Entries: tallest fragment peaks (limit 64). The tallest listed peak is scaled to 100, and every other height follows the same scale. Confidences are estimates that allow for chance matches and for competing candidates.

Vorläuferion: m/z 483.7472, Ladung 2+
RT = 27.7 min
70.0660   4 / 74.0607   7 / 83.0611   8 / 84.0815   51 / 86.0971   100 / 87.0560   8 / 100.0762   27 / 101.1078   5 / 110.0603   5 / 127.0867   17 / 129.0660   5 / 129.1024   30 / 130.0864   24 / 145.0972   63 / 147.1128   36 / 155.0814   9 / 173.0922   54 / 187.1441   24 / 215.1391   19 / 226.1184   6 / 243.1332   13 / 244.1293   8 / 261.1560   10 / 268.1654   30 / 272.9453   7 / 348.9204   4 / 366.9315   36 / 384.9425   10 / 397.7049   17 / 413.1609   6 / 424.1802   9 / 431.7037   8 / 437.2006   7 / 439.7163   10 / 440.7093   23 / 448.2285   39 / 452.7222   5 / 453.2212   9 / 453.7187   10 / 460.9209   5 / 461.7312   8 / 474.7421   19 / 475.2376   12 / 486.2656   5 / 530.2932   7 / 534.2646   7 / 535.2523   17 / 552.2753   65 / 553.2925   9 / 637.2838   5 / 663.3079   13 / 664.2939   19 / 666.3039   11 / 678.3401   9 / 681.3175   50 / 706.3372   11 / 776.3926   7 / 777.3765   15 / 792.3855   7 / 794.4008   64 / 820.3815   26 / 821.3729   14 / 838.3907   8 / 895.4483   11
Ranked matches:
1) ATIEPTANK + a sodium ion in place of a proton (+21.982 Da) (site open) | highly likely, 90%
Precursor neutral mass: 965.480 Da
Peak annotations: imm(P) = 70.0660, imm(T) = 74.0607, imm(K-NH3) = 84.0815, imm(L/I) = 86.0971, imm(N) = 87.0560, imm(K) = 101.1078, y1-H2O = 129.1024, y1-NH3 = 130.0864, a2 = 145.0972, y1 = 147.1128, b2-H2O = 155.0814, b2 = 173.0922, int. TI-CO = 187.1441, int. TI = 215.1391, y2-NH3 = 244.1293, y2 = 261.1560, b3-H2O = 268.1654, y7++ = 397.7049, b4 = 437.2006, y8-NH3++ = 439.7163, y8++ = 448.2285, precursor-H2O++ = 474.7421, precursor-NH3++ = 475.2376, y5 = 530.2932, y6-H2O = 663.3079, y6-NH3 = 664.2939, a7 = 678.3401, y6 = 681.3175, b7 = 706.3372, y7-H2O = 776.3926, y7-NH3 = 777.3765, a8 = 792.3855, y7 = 794.4008, b8 = 820.3815, y8 = 895.4483

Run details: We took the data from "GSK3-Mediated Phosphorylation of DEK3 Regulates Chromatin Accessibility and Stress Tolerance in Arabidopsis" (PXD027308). The sample was prepared from Arabidopsis thaliana. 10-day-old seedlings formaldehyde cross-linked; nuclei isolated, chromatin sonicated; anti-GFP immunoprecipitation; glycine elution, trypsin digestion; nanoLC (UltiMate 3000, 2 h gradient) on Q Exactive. Experimental condition: material: seedling nuclei; time: 10 days old; genotype: DEK3-GFP wild type; treatment: GFP immunoprecipitation; extract: anti-GFP pull-down of cross-linked nuclear extract. Enzyme used for proteolysis: trypsin. Spectra were acquired by HCD fragmentation; the instrument was Q Exactive.